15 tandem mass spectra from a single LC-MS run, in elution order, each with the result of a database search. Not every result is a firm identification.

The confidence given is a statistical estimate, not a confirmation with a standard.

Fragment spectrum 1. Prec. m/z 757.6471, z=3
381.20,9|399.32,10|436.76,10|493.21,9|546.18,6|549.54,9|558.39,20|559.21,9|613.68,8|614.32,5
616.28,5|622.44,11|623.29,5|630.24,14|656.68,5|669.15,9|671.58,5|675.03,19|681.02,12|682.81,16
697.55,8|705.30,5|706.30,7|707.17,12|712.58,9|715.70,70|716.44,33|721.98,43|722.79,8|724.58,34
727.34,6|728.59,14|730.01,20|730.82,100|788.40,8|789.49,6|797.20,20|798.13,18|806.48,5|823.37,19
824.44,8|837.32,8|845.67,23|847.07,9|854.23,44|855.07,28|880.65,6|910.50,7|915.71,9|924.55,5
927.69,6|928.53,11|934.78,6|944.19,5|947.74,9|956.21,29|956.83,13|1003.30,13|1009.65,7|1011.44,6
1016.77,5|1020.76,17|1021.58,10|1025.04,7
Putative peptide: ETEGM[+15.9949]NYWQ[+0.9840]GWKNHC[+57.0215]EGK
Confidence: 50%
Other contenders: ETEGM[+15.9949]NYWQGWKN[+0.9840]HC[+57.0215]EGK - 30%; ETEGM[+15.9949]N[+0.9840]YWQGWKNHC[+57.0215]EGK - 10%
The doubt is over which residue is modified.
Fragment annotation (best match):
436.76 → y7++
493.21 → y4
546.18 → b5-H2O
558.39 → y9++
630.24 → y5
715.70 → y11++
727.34 → y6-NH3
797.20 → y12++
823.37 → b7-H2O
824.44 → b7-H2O isotope
854.23 → y13++
956.83 → y15++

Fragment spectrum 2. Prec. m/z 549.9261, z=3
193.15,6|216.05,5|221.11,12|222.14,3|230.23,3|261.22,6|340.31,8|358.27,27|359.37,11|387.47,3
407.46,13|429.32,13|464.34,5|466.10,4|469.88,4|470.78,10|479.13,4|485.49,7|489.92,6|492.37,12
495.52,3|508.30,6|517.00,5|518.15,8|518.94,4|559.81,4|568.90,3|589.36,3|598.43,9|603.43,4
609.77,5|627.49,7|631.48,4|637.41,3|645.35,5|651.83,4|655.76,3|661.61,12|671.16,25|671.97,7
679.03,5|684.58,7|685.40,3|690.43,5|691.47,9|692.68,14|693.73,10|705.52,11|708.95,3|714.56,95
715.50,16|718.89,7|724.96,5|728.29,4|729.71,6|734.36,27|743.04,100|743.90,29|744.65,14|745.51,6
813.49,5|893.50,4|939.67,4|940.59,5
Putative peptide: YGSSW[+31.9898]SEKYGIPGGK
Confidence: 90%
Molecular formula: C74H106N18O25
Order taken from the database: W5-K8, Y9-G10, G13-K15
Fragment annotation:
193.15 → a2
221.11 → b2
261.22 → y3
358.27 → y4
589.36 → b10++
627.49 → y11++
671.16 → y12++
691.47 → y7
705.52 → y13-H2O++
714.56 → y13++
743.04 → y14++

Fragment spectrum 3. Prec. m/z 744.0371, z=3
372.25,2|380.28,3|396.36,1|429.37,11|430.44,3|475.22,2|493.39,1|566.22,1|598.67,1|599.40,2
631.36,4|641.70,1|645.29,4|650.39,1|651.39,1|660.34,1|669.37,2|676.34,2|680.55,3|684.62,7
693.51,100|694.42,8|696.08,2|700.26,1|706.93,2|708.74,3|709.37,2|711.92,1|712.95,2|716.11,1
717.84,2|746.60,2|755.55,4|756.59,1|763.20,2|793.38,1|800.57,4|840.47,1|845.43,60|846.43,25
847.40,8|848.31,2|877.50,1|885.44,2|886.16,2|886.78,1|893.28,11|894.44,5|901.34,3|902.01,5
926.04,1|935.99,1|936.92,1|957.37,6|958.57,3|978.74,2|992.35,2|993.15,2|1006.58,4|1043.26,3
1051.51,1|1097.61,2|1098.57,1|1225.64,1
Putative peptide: SC[+57.0215]GGVLRDPPGKIFN[+0.9840]SDGPQK
Confidence: 98%
Molecular formula: C95H152N28O32S
Order taken from the database: S1-C2, G3-D8, P9-K12, F14-N15, S16-D17, G18-K21
Fragment annotation:
429.37 → y4
430.44 → y4 isotope
631.36 → y6
669.37 → b13++
693.51 → y13++
800.57 → b15++
845.43 → b8
846.43 → b8 isotope
893.28 → y8 or b17-NH3++
901.34 → b17++
992.35 → y19++
1006.58 → y9

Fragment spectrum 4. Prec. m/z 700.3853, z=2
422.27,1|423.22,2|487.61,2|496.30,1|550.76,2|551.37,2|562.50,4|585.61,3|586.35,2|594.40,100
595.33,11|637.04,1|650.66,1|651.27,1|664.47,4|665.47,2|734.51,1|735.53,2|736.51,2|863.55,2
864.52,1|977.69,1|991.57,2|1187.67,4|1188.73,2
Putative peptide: VIPVQQAIQM[+15.9949]Q[+0.9840]K
Confidence: 85%
Other contenders: VIPVQQAIQ[+0.9840]M[+15.9949]QK - 15%
The doubt is over which residue is modified.
Molecular formula: C61H106N16O19S
From protein: Uncharacterized protein (A0A8D0JYD7)
Order taken from the database: V1-I2, P3-V4, Q5-A7, M10-K12
Fragment annotation (best match):
423.22 → y3
551.37 → y4
594.40 → y10++
664.47 → y5
736.51 → b7
977.69 → b9
991.57 → y8
1187.67 → y10
1188.73 → y10 isotope

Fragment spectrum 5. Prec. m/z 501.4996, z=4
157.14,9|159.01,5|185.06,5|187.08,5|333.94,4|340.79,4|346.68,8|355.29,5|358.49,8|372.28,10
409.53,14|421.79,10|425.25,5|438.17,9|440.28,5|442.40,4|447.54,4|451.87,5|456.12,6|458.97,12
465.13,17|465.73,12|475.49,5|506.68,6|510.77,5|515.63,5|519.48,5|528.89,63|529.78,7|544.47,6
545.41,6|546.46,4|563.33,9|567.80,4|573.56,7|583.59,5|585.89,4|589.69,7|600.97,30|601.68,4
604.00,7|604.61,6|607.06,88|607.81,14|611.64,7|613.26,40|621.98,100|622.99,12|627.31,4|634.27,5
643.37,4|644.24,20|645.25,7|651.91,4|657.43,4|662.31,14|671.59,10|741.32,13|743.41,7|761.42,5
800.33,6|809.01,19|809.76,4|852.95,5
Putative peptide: ALTTN[+0.9840]C[+57.0215]VWTIEM[+15.9949]KPGHK
Confidence: 85%
Other contenders: ALTTN[+0.9840]C[+57.0215]VWTIEMKP[+15.9949]GHK - 10%
The doubt is over which residue is modified.
Molecular formula: C87H139N23O27S2
Order taken from the database: A1-L2, N5-C6, T9-I10, E11-K13, P14-K17
Fragment annotation (best match):
157.14 → a2
159.01 → Imm-W
185.06 → b2
421.79 → y7++
438.17 → y4
465.13 → b8-H2O++
528.89 → y9++
607.06 → y15+++
621.98 → y10++
644.24 → b6-H2O
662.31 → b6
671.59 → y11++
761.42 → b7
809.01 → y13++

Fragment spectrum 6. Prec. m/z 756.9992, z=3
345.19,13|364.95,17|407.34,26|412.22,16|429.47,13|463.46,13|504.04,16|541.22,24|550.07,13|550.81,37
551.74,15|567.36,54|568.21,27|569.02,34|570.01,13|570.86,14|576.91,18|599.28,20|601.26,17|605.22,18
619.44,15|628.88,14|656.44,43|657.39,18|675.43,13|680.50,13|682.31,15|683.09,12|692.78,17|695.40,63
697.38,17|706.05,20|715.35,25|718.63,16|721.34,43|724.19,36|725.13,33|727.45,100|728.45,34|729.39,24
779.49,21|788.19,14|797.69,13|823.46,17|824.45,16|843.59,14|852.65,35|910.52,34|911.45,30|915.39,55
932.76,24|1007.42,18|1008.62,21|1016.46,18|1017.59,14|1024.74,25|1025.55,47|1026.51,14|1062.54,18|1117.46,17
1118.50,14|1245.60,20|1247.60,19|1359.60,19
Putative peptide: C[+39.9949]LRGEGVC[+57.0215]TTQNSQQC[+57.0215]M[+15.9949]LK
Confidence: 55%
Fragment annotation:
407.34 → y3
567.36 → y4
568.21 → y4 isotope
576.91 → y9++
599.28 → b5
656.44 → b6
657.39 → b6 isotope
680.50 → b12++
695.40 → y5
724.19 → b13++
727.45 → a7
788.19 → b14++
823.46 → y6
910.52 → y7
915.39 → b8
1007.42 → y17++ or y8-NH3
1016.46 → b9
1017.59 → b9 isotope
1117.46 → b10
1118.50 → b10 isotope
1245.60 → b11
1359.60 → b12

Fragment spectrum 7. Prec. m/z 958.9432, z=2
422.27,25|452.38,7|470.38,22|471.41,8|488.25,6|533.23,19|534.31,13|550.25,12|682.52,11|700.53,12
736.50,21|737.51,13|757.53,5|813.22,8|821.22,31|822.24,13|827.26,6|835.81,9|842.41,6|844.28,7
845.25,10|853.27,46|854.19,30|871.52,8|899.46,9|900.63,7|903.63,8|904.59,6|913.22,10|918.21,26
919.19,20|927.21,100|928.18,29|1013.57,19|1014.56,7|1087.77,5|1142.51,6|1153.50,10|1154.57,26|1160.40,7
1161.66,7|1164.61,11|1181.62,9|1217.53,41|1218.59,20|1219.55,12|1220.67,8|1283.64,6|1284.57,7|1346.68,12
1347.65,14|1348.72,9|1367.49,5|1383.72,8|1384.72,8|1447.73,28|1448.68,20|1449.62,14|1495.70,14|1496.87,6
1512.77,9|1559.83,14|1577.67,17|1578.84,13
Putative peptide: IVKETEGM[+15.9949]NYWQGW[+31.9898]K
Confidence: 85%
Molecular formula: C86H125N21O27S
Order taken from the database: I1-V2, K3-E4, G13-K15
Fragment annotation:
422.27 → y3
452.38 → b4-H2O
470.38 → b4
471.41 → b4 isotope
533.23 → y4-NH3
550.25 → y4
682.52 → b6-H2O
700.53 → b6
736.50 → y5
737.51 → y5 isotope
757.53 → b7
853.27 → y13++
899.46 → y6
1013.57 → y7
1014.56 → y7 isotope
1142.51 → y8-H2O
1160.40 → y8
1164.61 → b10-NH3
1181.62 → b10
1217.53 → y9
1218.59 → y9 isotope
1346.68 → y10
1367.49 → b11
1447.73 → y11
1448.68 → y11 isotope
1495.70 → b12
1496.87 → b12 isotope

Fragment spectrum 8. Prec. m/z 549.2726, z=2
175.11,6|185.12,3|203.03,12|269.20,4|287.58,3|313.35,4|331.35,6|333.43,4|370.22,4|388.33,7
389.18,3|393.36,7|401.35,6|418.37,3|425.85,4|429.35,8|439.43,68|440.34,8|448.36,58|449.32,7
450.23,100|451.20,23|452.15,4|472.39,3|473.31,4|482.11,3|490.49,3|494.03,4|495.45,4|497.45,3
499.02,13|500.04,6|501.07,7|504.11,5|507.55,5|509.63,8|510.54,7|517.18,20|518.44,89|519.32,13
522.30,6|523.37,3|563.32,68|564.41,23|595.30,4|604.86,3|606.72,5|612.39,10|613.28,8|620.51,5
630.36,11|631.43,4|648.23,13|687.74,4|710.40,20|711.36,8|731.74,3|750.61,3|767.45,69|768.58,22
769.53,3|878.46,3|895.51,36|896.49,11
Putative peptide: TTQGFIGW[+31.9898]R
Confidence: 90%
Molecular formula: C49H72N14O15
Order taken from the database: G7-R9
Fragment annotation:
185.12 → b2-H2O
203.03 → b2
370.22 → b4-H2O
388.33 → b4
448.36 → y7++
450.23 → y3
451.20 → y3 isotope
499.02 → y8++
517.18 → b5-H2O
563.32 → y4
564.41 → y4 isotope
630.36 → b6-H2O
648.23 → b6
710.40 → y5
711.36 → y5 isotope
767.45 → y6
768.58 → y6 isotope
878.46 → y7-NH3
895.51 → y7
896.49 → y7 isotope

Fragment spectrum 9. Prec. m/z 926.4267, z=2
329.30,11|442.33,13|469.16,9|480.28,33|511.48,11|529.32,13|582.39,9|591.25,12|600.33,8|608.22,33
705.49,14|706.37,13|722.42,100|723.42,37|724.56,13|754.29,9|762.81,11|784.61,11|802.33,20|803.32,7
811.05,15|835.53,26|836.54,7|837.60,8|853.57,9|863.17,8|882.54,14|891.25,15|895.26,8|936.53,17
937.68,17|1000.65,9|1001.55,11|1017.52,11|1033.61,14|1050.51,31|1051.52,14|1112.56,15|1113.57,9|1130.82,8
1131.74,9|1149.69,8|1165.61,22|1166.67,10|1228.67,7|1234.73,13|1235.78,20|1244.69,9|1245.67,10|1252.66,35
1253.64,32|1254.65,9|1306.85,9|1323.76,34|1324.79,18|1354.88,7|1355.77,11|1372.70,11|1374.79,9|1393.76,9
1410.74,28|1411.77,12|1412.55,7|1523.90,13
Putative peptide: AAADLSASDNTLNQW[+31.9898]SR
Confidence: 85%
Molecular formula: C75H118N24O31
Order taken from the database: A2-D4, W15-R17
Fragment annotation:
329.30 → b4
442.33 → b5
480.28 → y3
529.32 → b6
582.39 → b7-H2O
591.25 → y4-NH3
600.33 → b7
608.22 → y4
722.42 → y5
723.42 → y5 isotope
802.33 → b9
803.32 → b9 isotope
835.53 → y6
836.54 → y6 isotope
891.25 → y16++
936.53 → y7
1017.52 → b11
1050.51 → y8
1051.52 → y8 isotope
1112.56 → b12-H2O
1165.61 → y9
1166.67 → y9 isotope
1244.69 → b13
1252.66 → y10
1253.64 → y10 isotope
1323.76 → y11
1324.79 → y11 isotope
1354.88 → b14-H2O
1355.77 → b14-NH3
1372.70 → b14
1410.74 → y12
1411.77 → y12 isotope
1523.90 → y13

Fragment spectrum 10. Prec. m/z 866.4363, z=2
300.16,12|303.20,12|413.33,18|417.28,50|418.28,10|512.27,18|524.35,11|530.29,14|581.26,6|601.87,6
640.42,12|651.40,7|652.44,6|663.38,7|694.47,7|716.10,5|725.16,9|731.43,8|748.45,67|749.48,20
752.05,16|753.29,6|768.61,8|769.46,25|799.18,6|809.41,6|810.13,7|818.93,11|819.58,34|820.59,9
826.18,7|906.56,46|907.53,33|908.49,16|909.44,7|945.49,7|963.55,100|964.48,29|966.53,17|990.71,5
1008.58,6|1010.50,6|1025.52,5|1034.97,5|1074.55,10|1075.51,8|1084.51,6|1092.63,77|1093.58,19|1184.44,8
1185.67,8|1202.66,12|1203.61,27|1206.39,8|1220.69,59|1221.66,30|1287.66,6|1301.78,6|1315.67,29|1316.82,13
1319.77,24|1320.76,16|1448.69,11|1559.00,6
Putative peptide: VLAEVQEGSAW[+31.9898]INQR
Confidence: 90%
Molecular formula: C74H118N22O26
Order taken from the database: V1-A3, Q14-R15
Fragment annotation:
303.20 → y2
413.33 → b4
417.28 → y3
418.28 → y3 isotope
512.27 → b5
530.29 → y4
640.42 → b6
651.40 → y11-H2O++
716.10 → y12-H2O++
725.16 → y12++
731.43 → y5-NH3
748.45 → y5
749.48 → y5 isotope
769.46 → b7
809.41 → b8-NH3
819.58 → y6
820.59 → y6 isotope
906.56 → y7
907.53 → y7 isotope
945.49 → y8-H2O
963.55 → y8
964.48 → y8 isotope
966.53 → b10-H2O
1074.55 → y9-H2O
1092.63 → y9
1093.58 → y9 isotope
1185.67 → b11-NH3
1202.66 → b11
1203.61 → y10-NH3
1220.69 → y10
1221.66 → y10 isotope
1287.66 → a12
1301.78 → y11-H2O
1315.67 → b12
1316.82 → b12 isotope
1319.77 → y11
1320.76 → y11 isotope
1448.69 → y12

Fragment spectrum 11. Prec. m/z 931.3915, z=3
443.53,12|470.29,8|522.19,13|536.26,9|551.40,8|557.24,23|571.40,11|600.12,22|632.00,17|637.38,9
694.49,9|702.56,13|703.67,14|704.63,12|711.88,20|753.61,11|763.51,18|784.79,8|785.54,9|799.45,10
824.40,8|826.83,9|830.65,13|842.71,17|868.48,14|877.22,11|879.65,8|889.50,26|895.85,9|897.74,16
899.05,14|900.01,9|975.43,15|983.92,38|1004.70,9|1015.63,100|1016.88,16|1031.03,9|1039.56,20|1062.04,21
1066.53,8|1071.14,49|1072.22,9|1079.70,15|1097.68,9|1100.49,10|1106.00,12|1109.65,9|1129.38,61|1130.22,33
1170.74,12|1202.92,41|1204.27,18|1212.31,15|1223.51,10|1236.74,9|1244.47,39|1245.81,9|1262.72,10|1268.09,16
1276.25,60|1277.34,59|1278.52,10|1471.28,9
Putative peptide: LQFM[+15.9949]VQGC[+57.0215]ENM[+31.9898]C[+57.0215]PSMNLFSHGTR
Confidence: 50%
Other contenders: LQFM[+15.9949]VQGC[+57.0215]ENMC[+57.0215]PSM[+31.9898]NLFSHGTR - 35%
The doubt is over which residue is modified.
From protein: Acrosomal vesicle protein 1 (ACRV1, D3K5J6)
Fragment annotation (best match):
470.29 → y4
536.26 → b4
557.24 → y5
703.67 → y12++
763.51 → b6
785.54 → y13++
799.45 → y7-H2O
842.71 → y14++
1015.63 → y17++
1079.70 → y18++
1109.65 → b18-H2O++ or b9
1129.38 → y19++
1202.92 → y20++
1223.51 → b10
1276.25 → y21++

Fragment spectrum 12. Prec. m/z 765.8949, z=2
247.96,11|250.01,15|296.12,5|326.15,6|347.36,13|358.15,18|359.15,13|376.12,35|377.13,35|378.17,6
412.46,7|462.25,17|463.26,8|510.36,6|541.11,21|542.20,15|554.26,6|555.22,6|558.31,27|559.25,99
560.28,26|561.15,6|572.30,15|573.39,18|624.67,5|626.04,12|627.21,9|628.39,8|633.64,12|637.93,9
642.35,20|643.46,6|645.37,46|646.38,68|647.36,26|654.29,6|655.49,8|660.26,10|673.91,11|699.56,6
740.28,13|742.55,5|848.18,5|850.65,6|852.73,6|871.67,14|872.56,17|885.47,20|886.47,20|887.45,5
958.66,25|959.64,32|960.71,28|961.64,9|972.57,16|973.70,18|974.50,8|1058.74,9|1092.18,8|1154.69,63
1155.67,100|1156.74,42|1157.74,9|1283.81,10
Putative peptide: C[+57.0215]SQPVSILSPN[+0.9840]SLK
Confidence: 95%
Molecular formula: C65H111N17O23S
Order taken from the database: C1-S2, S12-K14
Fragment annotation:
247.96 → b2
347.36 → y3
358.15 → b3-H2O
376.12 → b3
462.25 → y4
554.26 → b5-H2O
559.25 → y5
560.28 → y5 isotope
572.30 → b5
642.35 → b6-NH3 or y12++
646.38 → y6
647.36 → y6 isotope
742.55 → y7-NH3
872.56 → y8
885.47 → b8
959.64 → y9
972.57 → b9
1058.74 → y10
1155.67 → y11
1156.74 → y11 isotope
1283.81 → y12

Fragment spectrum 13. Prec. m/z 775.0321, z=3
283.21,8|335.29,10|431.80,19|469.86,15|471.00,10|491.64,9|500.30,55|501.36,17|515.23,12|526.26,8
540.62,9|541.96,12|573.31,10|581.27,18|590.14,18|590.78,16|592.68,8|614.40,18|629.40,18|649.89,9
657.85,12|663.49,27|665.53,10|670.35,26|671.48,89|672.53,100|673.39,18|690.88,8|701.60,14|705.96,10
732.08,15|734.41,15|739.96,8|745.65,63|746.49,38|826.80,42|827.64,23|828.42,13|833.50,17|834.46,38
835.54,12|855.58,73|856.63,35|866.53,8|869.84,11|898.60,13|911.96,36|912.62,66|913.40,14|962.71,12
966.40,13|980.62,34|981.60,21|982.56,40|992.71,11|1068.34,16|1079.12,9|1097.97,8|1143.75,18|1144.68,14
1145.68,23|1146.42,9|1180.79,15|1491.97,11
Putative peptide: DSHHPASSFNVYFYGIPQ[+0.9840]GAK
Confidence: 65%
Other contenders: DSHHPASSFNVYFYGIPQGAK picked at isotope +1 - 10%; DSHHPASSFN[+0.9840]VYFYGIPQGAK - 10%
Fragment annotation (best match):
540.62 → b10++
581.27 → b11-H2O++
590.14 → b11++
614.40 → y6
671.48 → y7
745.65 → b13++
826.80 → b14++
834.46 → y8
835.54 → y8 isotope
855.58 → b15++
866.53 → y16-H2O++
911.96 → b16++
966.40 → b9
992.71 → y18++

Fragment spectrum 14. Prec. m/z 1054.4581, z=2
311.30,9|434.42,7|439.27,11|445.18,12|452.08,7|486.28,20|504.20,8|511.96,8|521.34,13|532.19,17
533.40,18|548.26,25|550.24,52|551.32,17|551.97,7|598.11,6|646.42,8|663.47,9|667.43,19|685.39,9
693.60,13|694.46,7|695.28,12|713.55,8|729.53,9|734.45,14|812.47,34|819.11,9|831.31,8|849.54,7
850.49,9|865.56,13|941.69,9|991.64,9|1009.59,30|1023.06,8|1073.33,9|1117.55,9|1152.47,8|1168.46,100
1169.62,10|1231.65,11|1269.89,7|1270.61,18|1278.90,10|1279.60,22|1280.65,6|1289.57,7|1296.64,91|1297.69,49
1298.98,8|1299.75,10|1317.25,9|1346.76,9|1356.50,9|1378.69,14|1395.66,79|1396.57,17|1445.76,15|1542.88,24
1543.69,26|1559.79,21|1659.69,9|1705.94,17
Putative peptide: SN[+0.9840]SLYFVQC[+57.0215]C[+57.0215]NAITC[+57.0215]NR
Confidence: 75%
Other contenders: SNSLYFVQC[+57.0215]C[+57.0215]N[+0.9840]AITC[+57.0215]NR - 15%
The doubt is over which residue is modified.
Fragment annotation (best match):
548.26 → b5-H2O
550.24 → y4
551.32 → y4 isotope
646.42 → y5-NH3
663.47 → y5
685.39 → a6
695.28 → b6-H2O
713.55 → b6
734.45 → y6
812.47 → b7
831.31 → y7-NH3
1168.46 → y9
1169.62 → y9 isotope
1279.60 → y10-NH3
1280.65 → y10-NH3 isotope
1296.64 → y10
1297.69 → y10 isotope
1356.50 → b11-H2O
1378.69 → y11-NH3
1395.66 → y11
1396.57 → y11 isotope
1445.76 → b12
1542.88 → y12
1543.69 → y12 isotope
1659.69 → b14
1705.94 → y13

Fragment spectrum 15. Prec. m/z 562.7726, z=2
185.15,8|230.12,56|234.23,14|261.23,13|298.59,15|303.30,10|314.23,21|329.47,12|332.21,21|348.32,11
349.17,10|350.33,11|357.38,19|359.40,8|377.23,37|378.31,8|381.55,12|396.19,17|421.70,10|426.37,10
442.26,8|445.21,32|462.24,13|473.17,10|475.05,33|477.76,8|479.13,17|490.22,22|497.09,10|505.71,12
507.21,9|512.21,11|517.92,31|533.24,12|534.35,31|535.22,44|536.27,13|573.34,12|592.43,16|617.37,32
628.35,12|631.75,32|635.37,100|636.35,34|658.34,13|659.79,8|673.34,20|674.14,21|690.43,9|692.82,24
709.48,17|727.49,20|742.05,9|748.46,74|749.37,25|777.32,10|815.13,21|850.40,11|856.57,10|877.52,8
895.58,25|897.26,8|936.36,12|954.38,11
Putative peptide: NN[+0.9840]FLTWNSK
Confidence: 50%
Other contenders: N[+0.9840]NFLTWNSK - 45%
The doubt is over which residue is modified.
Fragment annotation (best match):
230.12 → b2
234.23 → y2
348.32 → y3
377.23 → b3
378.31 → b3 isotope
490.22 → b4
534.35 → y4
573.34 → b5-H2O
635.37 → y5
636.35 → y5 isotope
748.46 → y6
749.37 → y6 isotope
777.32 → b6
877.52 → y7-H2O
895.58 → y7

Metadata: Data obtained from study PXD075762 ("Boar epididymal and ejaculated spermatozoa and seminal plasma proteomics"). The sample was obtained from Sus scrofa domesticus. The study characterises the proteomes of boar epididymal spermatozoa, ejaculated spermatozoa and seminal plasma to identify seminal plasma proteins bound to ejaculated sperm. Pooled samples from several boars were separated by SDS-PAGE into 20 gel bands each, and each band was analysed by nanoLC-MS/MS, in technical triplicate for the sperm samples. SDS protein extraction, SDS-PAGE (4-20%) cut into 20 bands, in-gel digestion, C18 zip-tip cleanup; nanoLC (PepMap C18 50 cm, 90 min gradient) on LTQ Orbitrap Velos, positive DDA top-20 CID. Conditions of this sample: strain: Pietrain; material: ejaculated spermatozoa; health: mature fertile; fraction: gel band 17; extract: SDS extraction, SDS-PAGE in-gel tryptic digest. Digested with trypsin. Setup: LTQ Orbitrap Velos, CID. Fragment masses are of low resolution, good to about 0.5 m/z.